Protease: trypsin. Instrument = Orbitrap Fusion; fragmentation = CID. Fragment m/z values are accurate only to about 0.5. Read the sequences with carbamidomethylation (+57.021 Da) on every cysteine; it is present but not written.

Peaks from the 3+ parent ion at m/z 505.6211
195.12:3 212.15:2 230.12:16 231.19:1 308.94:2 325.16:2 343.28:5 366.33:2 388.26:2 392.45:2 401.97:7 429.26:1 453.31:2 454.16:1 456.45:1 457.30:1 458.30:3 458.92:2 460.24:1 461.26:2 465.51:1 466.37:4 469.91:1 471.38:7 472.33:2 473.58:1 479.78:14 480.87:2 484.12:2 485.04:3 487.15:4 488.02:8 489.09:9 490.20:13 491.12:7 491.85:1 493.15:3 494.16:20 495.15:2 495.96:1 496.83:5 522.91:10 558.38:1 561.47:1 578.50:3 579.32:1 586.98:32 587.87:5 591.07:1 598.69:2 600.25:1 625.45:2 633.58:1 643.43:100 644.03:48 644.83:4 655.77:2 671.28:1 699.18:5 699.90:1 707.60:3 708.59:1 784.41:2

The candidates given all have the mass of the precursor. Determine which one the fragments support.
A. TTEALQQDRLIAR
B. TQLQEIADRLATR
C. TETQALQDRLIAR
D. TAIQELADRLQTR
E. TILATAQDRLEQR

It's B: TQLQEIADRLATR.

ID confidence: near certain
Fragment matches: 230.12 b2 | 325.16 b3-H2O | 343.28 b3 | 401.97 y7^2 | 458.30 y8^2 | 471.38 b4 | 472.33 b4 isotope | 522.91 y9^2 | 586.98 y10^2 | 643.43 y11^2 | 707.60 y12^2